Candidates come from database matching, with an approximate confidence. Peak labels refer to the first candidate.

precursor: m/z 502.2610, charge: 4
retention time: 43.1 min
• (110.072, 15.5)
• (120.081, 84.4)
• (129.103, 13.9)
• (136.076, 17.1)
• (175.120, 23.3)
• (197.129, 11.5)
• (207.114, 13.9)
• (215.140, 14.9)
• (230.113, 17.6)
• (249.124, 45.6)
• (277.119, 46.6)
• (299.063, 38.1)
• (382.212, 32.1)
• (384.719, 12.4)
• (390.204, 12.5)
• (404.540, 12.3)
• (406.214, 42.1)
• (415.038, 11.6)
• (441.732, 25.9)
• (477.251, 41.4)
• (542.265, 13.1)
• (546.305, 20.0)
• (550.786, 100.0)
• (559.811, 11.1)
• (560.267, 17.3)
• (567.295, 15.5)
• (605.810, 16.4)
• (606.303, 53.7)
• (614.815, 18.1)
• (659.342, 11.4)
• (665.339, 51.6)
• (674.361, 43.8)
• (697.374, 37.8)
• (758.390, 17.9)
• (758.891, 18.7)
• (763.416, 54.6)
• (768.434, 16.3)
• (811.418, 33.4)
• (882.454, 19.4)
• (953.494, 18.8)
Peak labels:
  110.07 H immonium
  120.08 F immonium
  175.12 y1
  197.13 internal LT-18
  215.14 internal LT
  230.11 internal TQ
  249.12 a2
  277.12 b2
  390.20 b3
  406.21 y6^2
  441.73 y7^2
  477.25 y8^2
  546.31 y4
  550.79 y9^2
  605.81 y10-18^2
  606.30 y10-17^2
  614.82 y10^2
  659.34 b6-18
  665.34 y11^2
  674.36 y5
  758.39 y13^2
  758.89 y13^2 13C
  811.42 y6
  882.45 y7
  953.49 y8
Best match: FELTSVTQFAAHQENKR
Est. probability: 99%
Other candidates: none found
PTMs: none; Elemental formula: C88H136N26O28; Calculated mass: 2005.0017 Da; Precursor mass error: +6.5 ppm; Protein: DCC-interacting protein 13-beta (APPL2, Q8NEU8); Residues whose order the peaks leave open: F1-E2, S5-V6, E14-K16

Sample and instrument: Source organism: Homo sapiens. Ion dissociation was performed by HCD.